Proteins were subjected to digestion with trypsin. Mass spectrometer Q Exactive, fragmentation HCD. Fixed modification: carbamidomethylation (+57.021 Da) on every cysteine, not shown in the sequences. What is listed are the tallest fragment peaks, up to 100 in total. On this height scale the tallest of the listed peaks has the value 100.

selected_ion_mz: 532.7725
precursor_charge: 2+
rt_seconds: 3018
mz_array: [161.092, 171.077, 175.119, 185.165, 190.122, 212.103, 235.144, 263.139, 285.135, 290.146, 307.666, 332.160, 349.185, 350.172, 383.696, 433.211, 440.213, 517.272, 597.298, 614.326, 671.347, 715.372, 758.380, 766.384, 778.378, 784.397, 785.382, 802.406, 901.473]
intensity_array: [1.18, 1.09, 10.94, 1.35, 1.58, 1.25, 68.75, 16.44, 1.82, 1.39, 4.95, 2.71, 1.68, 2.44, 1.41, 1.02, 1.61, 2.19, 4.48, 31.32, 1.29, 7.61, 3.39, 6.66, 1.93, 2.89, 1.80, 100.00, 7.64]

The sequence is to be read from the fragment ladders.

Precursor (2+) at m/z 532.7725: neutral mass 1063.530 Da.

Series: y; read from: C-terminus; start: water plus a proton (19.018):
y1 175.119: +156.101 = R
y2 290.146: +115.027 = D
y4 517.272: +227.126 = a gap, perhaps A + R, or L/I + N, or Q + V
y5 614.326: +97.054 = P
y6 715.372: +101.046 = T
y7 802.406: +87.034 = S
y8 901.473: +99.067 = V
End of the y ladder to MH+: 163.06 = Y

b ions, from the N-terminus, starting at a proton (1.007):
b2 263.139: +262.132 = a gap, perhaps V + Y
b3 350.172: +87.033 = S

Partial sequence: YVSTP(227.126 Da)DR.

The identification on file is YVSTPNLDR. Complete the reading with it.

The gap of 227.126 is NL, calculated 227.127.
Total: 1063.530 Da calculated, 1063.530 Da from the precursor.

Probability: 0.99
Ions assigned: {"175.119": "y1", "290.146": "y2", "517.272": "y4", "614.326": "y5", "307.666": "y5++", "715.372": "y6", "802.406": "y7", "901.473": "y8", "263.139": "b2", "350.172": "b3", "597.298": "y5-NH3", "349.185": "y6-H2O++", "784.397": "y7-H2O", "785.382": "y7-NH3", "332.160": "b3-H2O", "433.211": "b4-H2O", "235.144": "a2", "212.103": "internal-PN", "440.213": "internal-PNLD"}